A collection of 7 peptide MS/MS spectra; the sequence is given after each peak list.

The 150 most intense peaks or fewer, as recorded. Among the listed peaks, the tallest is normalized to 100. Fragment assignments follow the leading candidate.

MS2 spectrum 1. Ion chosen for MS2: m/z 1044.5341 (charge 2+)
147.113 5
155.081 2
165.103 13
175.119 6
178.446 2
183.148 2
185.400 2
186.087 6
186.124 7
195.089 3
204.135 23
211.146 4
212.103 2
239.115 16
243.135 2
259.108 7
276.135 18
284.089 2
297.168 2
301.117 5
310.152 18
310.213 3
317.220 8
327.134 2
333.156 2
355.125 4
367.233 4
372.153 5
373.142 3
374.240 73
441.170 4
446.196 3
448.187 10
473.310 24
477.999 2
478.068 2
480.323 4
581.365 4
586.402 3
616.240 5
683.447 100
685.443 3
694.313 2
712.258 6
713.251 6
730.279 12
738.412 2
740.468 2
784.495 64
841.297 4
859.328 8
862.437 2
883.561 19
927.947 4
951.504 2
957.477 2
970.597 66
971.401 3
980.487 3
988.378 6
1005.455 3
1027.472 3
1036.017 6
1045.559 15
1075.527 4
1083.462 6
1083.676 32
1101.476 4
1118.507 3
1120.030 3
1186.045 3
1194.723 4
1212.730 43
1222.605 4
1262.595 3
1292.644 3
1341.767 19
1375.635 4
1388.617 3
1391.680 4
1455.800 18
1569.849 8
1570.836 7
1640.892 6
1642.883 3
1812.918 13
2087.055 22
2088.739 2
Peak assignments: y1 = 147.11, y2 = 204.14, y3 = 317.22, y4 = 374.24, y5 = 473.31, y7 = 683.45, y8 = 784.50, y9 = 883.56, y10 = 970.60, y11 = 1083.68, y12 = 1212.73, y13 = 1341.77, y14 = 1455.80, y15 = 1569.85, y16 = 1640.89, y18 = 1812.92, b2 = 276.14, b3 = 333.16, b4 = 448.19, y2-18 = 186.12, y12-18 = 1194.72, b2-17 = 259.11, b6-17 = 616.24, b7-17 = 730.28, b8-17 = 859.33, b9-17 = 988.38, b13-17 = 1388.62, prec-17^2 = 1036.02, internal-PL-28 = 183.15, internal-QG = 186.09, internal-PL = 211.15, internal-EL = 243.14, internal-QGD = 301.12, internal-PLV = 310.21, internal-PLVG = 367.23, internal-QGDA = 372.15, internal-PLVGL = 480.32
Peptide: FQGDANNEELSVTPLVGLGK
Match confidence: very high
PTMs: none
Bonds covered: 17 of 19
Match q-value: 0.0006

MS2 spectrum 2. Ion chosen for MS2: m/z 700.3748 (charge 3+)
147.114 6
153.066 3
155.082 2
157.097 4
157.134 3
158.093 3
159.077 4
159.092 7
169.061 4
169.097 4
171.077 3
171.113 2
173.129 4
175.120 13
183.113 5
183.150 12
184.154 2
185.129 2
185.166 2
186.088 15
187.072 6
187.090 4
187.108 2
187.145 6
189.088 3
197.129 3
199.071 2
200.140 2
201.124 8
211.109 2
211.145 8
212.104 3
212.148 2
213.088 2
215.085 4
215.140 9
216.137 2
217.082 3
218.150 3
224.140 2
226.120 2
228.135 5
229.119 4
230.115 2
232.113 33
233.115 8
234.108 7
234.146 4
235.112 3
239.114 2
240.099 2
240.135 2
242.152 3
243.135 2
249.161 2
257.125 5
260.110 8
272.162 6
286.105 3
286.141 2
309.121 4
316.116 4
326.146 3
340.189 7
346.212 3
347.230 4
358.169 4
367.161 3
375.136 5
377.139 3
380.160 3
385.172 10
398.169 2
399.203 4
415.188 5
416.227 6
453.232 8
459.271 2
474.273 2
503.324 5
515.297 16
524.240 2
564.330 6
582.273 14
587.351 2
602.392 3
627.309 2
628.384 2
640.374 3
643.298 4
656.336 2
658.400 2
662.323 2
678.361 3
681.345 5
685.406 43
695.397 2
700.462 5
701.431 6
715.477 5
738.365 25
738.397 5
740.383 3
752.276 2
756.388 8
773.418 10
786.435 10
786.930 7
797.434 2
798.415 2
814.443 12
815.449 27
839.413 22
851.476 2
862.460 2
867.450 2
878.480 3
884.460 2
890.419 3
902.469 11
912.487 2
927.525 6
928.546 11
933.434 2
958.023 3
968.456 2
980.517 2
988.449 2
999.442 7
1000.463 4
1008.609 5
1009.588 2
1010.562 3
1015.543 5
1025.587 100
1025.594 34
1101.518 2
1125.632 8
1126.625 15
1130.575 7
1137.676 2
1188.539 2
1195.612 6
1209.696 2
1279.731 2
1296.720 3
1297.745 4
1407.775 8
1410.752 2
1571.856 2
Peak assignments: y1 = 147.11, y2 = 234.15, y3 = 347.23, y5 = 503.32, y6 = 602.39, y7 = 715.48, y10 = 1008.61, y11 = 1137.68, y13 = 1279.73, y13^2 = 640.37, y15 = 1571.86, y15^2 = 786.44, y17^2 = 878.48, b2 = 186.09, b3 = 257.13, b5 = 415.19, b13^2 = 643.30, y2-18 = 216.14, y4-17^2 = 215.14, b2-17 = 169.06, b3-18 = 239.11, b3-17 = 240.10, b4-18 = 326.15, b5-17 = 398.17, a2 = 158.09, b2 isotope = 187.09, y15^2 isotope = 786.93
Peptide: ANASAIYEAAEGHVLVGVLSK
Match confidence: high
PTMs: none
Bonds covered: 15 of 20
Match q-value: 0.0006

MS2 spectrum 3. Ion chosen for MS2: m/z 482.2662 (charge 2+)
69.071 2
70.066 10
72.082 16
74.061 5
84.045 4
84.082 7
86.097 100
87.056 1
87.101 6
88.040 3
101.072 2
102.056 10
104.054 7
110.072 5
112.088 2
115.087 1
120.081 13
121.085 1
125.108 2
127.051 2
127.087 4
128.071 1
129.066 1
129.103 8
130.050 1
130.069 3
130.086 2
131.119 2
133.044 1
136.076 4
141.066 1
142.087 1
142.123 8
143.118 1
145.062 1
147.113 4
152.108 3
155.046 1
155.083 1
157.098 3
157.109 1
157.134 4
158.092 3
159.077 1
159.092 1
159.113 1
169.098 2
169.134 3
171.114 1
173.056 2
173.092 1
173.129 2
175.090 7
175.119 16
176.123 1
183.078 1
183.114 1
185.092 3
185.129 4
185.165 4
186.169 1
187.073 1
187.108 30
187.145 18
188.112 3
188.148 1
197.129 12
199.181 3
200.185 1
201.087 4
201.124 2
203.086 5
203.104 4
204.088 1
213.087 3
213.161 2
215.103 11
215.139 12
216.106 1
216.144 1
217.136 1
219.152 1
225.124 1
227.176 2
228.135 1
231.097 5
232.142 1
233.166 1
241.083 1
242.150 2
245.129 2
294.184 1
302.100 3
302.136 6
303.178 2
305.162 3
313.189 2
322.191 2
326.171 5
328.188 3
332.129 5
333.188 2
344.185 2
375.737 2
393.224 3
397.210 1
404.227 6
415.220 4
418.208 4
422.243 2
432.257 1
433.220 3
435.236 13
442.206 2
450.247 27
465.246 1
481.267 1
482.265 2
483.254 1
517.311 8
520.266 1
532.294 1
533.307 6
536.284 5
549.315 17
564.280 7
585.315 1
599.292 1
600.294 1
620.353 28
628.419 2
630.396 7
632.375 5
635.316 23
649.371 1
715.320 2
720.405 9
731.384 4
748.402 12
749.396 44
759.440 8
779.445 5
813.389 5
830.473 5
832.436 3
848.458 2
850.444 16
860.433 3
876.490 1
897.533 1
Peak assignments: y1 = 175.12, y2 = 322.19, y3 = 393.22, y4 = 450.25, y5 = 549.32, y6 = 620.35, y7 = 749.40, y8 = 850.44, b2 = 215.14, b3 = 344.19, b4 = 415.22, y1-18 = 157.11, y1-17 = 158.09, y2-17 = 305.16, y4-17 = 433.22, y5-17 = 532.29, y7-18 = 731.38, y8-18 = 832.44, b2-18 = 197.13, b3-18 = 326.17, b4-18 = 397.21, a2 = 187.15, prec^2 = 482.27, internal-GA-28 = 101.07, internal-GA = 129.07, internal-VG-28 = 129.10, internal-AV-28 = 143.12, internal-VG = 157.10, internal-AV = 171.11, internal-EA-28 = 173.09, internal-EA-18 = 183.08, internal-EA = 201.09, internal-TE-28 = 203.10, internal-TE-18 = 213.09, internal-AVG = 228.14, internal-TE = 231.10, internal-TEA = 302.14, immonium V = 72.08, immonium T = 74.06, immonium E-18 = 84.05, immonium L/I = 86.10, immonium E = 102.06, immonium R-17 = 112.09, immonium F = 120.08, immonium L/I isotope = 87.10, immonium F isotope = 121.09, y1 isotope = 176.12, a2 isotope = 188.15, b2 isotope = 216.14
Peptide: LTEAVGAFR
Match confidence: very high
PTMs: none
Bonds covered: 8 of 8
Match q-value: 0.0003

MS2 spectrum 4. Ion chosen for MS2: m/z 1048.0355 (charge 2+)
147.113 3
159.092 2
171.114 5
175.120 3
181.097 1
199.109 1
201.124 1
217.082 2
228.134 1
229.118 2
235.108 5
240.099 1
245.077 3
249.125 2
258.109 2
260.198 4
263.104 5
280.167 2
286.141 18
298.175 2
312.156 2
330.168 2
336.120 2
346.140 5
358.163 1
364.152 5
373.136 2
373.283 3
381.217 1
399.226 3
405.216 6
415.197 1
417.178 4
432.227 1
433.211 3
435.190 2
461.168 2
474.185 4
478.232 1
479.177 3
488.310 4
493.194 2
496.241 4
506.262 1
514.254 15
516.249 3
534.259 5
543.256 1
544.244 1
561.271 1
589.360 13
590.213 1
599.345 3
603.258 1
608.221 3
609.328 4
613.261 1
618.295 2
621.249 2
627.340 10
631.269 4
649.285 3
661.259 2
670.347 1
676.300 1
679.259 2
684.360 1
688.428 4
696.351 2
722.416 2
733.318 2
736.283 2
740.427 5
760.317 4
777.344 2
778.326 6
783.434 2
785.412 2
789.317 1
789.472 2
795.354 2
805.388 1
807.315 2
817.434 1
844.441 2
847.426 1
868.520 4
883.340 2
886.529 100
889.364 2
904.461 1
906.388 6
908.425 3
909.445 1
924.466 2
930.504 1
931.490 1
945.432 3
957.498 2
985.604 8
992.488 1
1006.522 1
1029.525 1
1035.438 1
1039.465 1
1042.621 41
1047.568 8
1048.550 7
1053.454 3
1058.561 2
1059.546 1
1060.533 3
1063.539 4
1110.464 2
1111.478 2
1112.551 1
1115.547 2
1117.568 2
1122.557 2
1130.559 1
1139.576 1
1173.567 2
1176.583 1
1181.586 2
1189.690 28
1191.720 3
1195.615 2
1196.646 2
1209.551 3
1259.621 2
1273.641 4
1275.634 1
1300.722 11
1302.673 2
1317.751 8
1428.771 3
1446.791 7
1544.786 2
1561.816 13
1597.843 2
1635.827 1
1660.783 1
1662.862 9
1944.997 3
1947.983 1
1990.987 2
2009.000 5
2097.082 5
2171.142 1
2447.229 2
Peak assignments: y1 = 147.11, y2 = 260.20, y3 = 373.28, y4 = 488.31, y5 = 589.36, y6 = 688.43, y7 = 789.47, y8 = 886.53, y9 = 985.60, y10 = 1042.62, y11 = 1189.69, y12 = 1317.75, y13 = 1446.79, y14 = 1561.82, y15 = 1662.86, b2 = 171.11, b3 = 286.14, b4 = 433.21, b5 = 534.26, b6 = 649.29, b7 = 778.33, b8 = 906.39, b9 = 1053.45, b11 = 1209.55, y8-18 = 868.52, y12-17 = 1300.72, y13-18 = 1428.77, y14-17 = 1544.79, b4-18 = 415.20, b5-18 = 516.25, b6-18 = 631.27, b7-18 = 760.32, b8-17 = 889.36, b9-18 = 1035.44, a4 = 405.22, a5 = 506.26, internal-PT-18 = 181.10, internal-PT = 199.11, internal-TV = 201.12, internal-TD = 217.08, internal-DI = 229.12, internal-DF-28 = 235.11, internal-EQ-18 = 240.10, internal-DE = 245.08, internal-FT = 249.13, internal-EQ = 258.11, internal-DF = 263.10, internal-TDI-18 = 312.16, internal-TDI = 330.17, internal-DFT-18 = 346.14, internal-DFT = 364.15, internal-DEQ = 373.14, internal-PTVT = 399.23, internal-QFGV = 432.23, internal-TDEQ = 474.19, internal-DFTD = 479.18, internal-FTDE = 493.19, internal-PTVTD = 514.25, internal-PTVTDI = 627.34
Peptide: AVDFTDEQFGVPTVTDIIK
Match confidence: very high
PTMs: none
Bonds covered: 17 of 18
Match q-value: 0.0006

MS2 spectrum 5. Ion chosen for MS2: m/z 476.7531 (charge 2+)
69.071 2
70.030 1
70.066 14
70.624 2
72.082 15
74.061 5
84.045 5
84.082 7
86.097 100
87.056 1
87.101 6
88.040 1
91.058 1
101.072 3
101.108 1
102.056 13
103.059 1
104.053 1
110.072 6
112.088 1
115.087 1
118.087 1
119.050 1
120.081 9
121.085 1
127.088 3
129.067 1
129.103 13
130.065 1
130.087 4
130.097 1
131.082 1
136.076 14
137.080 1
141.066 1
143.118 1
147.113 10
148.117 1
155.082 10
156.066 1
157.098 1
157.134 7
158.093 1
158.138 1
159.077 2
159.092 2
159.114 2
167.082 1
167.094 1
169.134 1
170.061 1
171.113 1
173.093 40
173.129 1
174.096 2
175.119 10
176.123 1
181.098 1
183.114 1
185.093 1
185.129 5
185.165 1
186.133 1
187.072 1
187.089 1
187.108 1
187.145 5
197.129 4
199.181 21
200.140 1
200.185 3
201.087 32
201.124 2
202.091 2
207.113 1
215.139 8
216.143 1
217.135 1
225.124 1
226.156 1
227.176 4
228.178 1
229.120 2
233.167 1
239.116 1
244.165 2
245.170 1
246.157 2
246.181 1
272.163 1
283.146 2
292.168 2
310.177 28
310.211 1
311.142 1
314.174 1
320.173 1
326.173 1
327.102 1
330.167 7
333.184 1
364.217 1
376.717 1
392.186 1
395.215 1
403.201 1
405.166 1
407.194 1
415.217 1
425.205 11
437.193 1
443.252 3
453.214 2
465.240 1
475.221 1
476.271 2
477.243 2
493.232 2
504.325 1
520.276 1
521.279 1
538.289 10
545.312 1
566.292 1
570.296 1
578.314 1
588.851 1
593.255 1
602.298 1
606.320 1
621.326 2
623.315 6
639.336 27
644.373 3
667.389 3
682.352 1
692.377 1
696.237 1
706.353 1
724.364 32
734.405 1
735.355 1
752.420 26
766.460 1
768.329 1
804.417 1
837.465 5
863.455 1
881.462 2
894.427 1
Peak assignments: y1 = 147.11, y2 = 310.18, y3 = 425.21, y4 = 538.29, y5 = 639.34, y5^2 = 320.17, y6 = 752.42, y6^2 = 376.72, y7 = 881.46, b2 = 201.09, b3 = 314.17, b4 = 415.22, y1-18 = 129.10, y1-17 = 130.09, y2-18 = 292.17, y3-18 = 407.19, y4-18 = 520.28, y5-18 = 621.33, y6-18 = 734.41, y7-18 = 863.46, a2 = 173.09, internal-IT-28 = 187.15, internal-IT-18 = 197.13, internal-LD-28 = 201.12, internal-IT = 215.14, internal-LD = 229.12, internal-TLD = 330.17, internal-ITLD = 443.25, internal-TLDY = 493.23, immonium T = 74.06, immonium E-18 = 84.05, immonium K-17 = 84.08, immonium L/I = 86.10, immonium D = 88.04, immonium K = 101.11, immonium E = 102.06, immonium Y = 136.08, immonium L/I isotope = 87.10, immonium E isotope = 103.06, immonium Y isotope = 137.08, y1 isotope = 148.12, a2 isotope = 174.10, b2 isotope = 202.09, internal-IT isotope = 216.14
Peptide: AEITLDYK
Match confidence: very high
PTMs: none
Bonds covered: 7 of 7
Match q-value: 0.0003

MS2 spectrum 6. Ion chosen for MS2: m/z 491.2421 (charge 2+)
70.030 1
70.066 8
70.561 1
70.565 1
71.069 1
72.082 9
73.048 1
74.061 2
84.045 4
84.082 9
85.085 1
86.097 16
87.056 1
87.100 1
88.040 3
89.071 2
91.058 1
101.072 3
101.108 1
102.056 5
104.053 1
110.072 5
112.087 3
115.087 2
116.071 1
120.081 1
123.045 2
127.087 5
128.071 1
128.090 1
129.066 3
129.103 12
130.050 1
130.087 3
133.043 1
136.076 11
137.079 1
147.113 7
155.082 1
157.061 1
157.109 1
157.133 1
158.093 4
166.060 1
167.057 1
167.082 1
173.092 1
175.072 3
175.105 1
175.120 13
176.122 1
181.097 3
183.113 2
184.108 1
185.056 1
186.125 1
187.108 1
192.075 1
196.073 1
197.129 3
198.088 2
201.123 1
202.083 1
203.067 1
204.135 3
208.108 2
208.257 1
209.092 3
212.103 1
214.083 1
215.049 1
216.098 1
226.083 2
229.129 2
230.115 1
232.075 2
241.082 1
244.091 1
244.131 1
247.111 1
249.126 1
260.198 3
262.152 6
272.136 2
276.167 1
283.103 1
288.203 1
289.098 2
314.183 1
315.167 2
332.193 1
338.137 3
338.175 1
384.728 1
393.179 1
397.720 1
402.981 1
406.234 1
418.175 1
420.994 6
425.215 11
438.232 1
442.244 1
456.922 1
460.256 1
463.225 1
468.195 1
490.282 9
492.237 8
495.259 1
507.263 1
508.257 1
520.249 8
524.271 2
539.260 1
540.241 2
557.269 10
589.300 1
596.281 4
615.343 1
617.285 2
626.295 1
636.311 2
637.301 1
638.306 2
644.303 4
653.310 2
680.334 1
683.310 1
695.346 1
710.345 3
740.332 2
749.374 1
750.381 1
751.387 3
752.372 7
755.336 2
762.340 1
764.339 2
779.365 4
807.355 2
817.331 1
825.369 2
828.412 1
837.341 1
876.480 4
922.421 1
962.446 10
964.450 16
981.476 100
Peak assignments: y1 = 175.12, y3 = 425.22, y4 = 540.24, y6 = 710.35, y7 = 825.37, b2 = 272.14, b4 = 442.24, b5 = 557.27, b6 = 644.30, b7 = 807.36, y1-18 = 157.11, y1-17 = 158.09, b5-18 = 539.26, b6-18 = 626.30, a7 = 779.37, prec = 981.48, immonium L/I = 86.10, immonium D = 88.04, immonium R-17 = 112.09, immonium Y = 136.08, immonium L/I isotope = 87.10, immonium Y isotope = 137.08, y1 isotope = 176.12
Peptide: RDGLDSYR
Match confidence: very high
PTMs: none
Bonds covered: 6 of 7
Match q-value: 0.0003

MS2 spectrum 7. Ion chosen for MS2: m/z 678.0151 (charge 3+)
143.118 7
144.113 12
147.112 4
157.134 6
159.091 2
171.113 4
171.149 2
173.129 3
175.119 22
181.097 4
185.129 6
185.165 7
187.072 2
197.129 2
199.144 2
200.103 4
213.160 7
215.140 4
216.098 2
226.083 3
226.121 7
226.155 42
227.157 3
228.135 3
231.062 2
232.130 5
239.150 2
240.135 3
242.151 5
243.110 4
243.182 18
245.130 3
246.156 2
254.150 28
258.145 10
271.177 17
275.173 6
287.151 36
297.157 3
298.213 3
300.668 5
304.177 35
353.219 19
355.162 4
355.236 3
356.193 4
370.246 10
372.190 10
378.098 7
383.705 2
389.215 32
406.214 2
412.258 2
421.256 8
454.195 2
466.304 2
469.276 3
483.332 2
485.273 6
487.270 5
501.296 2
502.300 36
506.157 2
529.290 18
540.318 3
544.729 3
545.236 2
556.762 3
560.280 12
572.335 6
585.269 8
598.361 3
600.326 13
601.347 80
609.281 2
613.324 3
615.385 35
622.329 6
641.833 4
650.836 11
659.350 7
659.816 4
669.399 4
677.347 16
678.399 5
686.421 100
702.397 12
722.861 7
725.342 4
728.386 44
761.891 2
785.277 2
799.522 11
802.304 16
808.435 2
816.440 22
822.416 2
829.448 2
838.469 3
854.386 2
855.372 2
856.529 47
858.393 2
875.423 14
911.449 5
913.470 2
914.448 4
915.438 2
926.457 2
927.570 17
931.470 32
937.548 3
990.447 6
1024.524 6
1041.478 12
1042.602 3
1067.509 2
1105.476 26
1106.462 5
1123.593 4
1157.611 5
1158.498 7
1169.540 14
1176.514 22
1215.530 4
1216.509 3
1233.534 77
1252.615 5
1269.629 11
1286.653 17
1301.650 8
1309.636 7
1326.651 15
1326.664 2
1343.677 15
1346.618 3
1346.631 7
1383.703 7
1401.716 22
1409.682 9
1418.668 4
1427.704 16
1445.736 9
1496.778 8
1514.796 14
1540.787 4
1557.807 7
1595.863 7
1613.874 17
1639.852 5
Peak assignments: y1 = 147.11, y2 = 275.17, y3 = 389.22, y4 = 502.30, y5 = 615.39, y6 = 686.42, y8 = 856.53, y9 = 927.57, y11 = 1157.61, b2 = 304.18, b4 = 529.29, b5 = 600.33, b5^2 = 300.67, b6 = 728.39, b7 = 875.42, b8 = 990.45, b9 = 1105.48, b10 = 1176.51, b11 = 1233.53, b12 = 1346.63, b15^2 = 822.42, y2-17 = 258.15, y3-17 = 372.19, y4-17 = 485.27, y5-17 = 598.36, y6-17 = 669.40, y12-18 = 1286.65, b2-17 = 287.15, b7-17 = 858.39, b9-64 = 1041.48, b9-17^2 = 544.73, b10-18 = 1158.50, b11-64 = 1169.54, b11-18 = 1215.53, b11-17 = 1216.51, a4 = 501.30, a5 = 572.34, internal-GI-28 = 143.12, internal-IA-28 = 157.13, internal-GI = 171.11, internal-IA = 185.13, internal-DA = 187.07, internal-QA = 200.10, internal-PQ = 226.12, internal-LN = 228.14, internal-DD = 231.06, internal-AGI = 242.15, internal-NQ = 243.11, internal-PQA = 297.16, internal-IAL = 298.21, internal-GIAL = 355.24, internal-LNQ = 356.19, internal-M(ox)DD = 378.10, internal-ALLN = 412.26, internal-LLNQ = 469.28, internal-QM(ox)DD = 506.16
Peptide: FRPQAQM(ox)DDAGIALLNQK
Match confidence: very high
PTMs: oxidation on M7
Bonds covered: 15 of 17
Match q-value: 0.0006

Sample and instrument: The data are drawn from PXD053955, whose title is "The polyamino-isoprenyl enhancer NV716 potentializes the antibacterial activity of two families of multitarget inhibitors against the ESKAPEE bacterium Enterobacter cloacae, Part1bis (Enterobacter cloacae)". Organism(s): Enterobacter cloacae. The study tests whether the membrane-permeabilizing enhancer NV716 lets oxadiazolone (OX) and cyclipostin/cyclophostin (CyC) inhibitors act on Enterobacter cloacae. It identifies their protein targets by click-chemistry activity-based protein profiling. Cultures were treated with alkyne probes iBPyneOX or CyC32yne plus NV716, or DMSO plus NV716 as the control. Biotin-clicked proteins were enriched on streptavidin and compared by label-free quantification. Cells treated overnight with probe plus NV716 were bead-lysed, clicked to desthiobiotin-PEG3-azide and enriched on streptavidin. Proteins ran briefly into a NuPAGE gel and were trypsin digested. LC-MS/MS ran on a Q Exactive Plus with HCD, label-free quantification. The protease used was trypsin. The instrument in this experiment was Q Exactive Plus. Note that fragments of known charge are reported as if singly charged.